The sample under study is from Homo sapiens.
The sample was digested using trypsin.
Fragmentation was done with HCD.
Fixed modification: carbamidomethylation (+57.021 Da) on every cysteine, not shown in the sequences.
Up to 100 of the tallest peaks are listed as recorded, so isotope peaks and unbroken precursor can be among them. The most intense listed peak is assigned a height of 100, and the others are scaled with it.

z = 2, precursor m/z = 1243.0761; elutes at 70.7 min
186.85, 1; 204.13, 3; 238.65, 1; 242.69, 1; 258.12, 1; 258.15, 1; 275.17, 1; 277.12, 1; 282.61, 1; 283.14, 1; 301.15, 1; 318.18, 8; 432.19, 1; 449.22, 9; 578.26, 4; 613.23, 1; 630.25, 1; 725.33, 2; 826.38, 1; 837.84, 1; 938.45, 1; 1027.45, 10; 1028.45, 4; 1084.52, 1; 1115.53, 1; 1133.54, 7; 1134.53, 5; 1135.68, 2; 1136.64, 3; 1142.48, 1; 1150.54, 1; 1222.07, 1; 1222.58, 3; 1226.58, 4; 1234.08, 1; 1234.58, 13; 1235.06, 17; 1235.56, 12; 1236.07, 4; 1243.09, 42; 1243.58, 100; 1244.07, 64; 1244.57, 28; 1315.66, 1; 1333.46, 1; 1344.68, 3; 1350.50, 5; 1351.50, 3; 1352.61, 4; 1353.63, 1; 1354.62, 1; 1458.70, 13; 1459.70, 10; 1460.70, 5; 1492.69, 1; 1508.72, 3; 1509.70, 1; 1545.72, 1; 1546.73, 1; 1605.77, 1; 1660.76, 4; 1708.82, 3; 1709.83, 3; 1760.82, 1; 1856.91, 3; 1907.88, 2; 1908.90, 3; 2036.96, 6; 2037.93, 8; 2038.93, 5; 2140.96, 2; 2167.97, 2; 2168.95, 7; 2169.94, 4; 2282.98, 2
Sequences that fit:
- WAENEFSLRPIDSNTFEMNGK: 0.99
Modifications: none
Elemental formula: C109H161N29O36S
Monoisotopic mass: 2484.1380 Da
Error: -0.1 ppm
Share of listed intensity explained: 28%
Backbone bonds with an ion: 14 of 20
Species: Homo sapiens
Measured neutral mass: 2484.138 Da
Order not fixed by the main ion series: W1-A2, E3-E5, S7-L8, P10-I11, G20-K21
Peak annotations: {"204.13": "y2+", "258.12": "b2+", "277.12": "int(EF)", "301.15": "y3-NH3+", "318.18": "y3+", "432.19": "y4-NH3+", "449.22": "y4+", "578.26": "y5+", "613.23": "b5-NH3+", "630.25": "b5+", "725.33": "y6+", "826.38": "y7+", "1027.45": "y9+", "1028.45": "y9+ isotope", "1115.53": "b9-H2O+", "1133.54": "b9+", "1134.53": "b9+ isotope", "1142.48": "y10+", "1234.08": "prec-H2O++", "1234.58": "prec-NH3++", "1352.61": "y12+", "1458.70": "b12+", "1459.70": "b12+ isotope", "1460.70": "b12+ 2nd isotope", "1508.72": "y13+", "1545.72": "b13+", "1546.73": "b13+ isotope", "1708.82": "y15+", "1709.83": "y15+ isotope", "1760.82": "b15+", "1907.88": "b16+", "1908.90": "b16+ isotope", "2036.96": "b17+", "2167.97": "b18+"}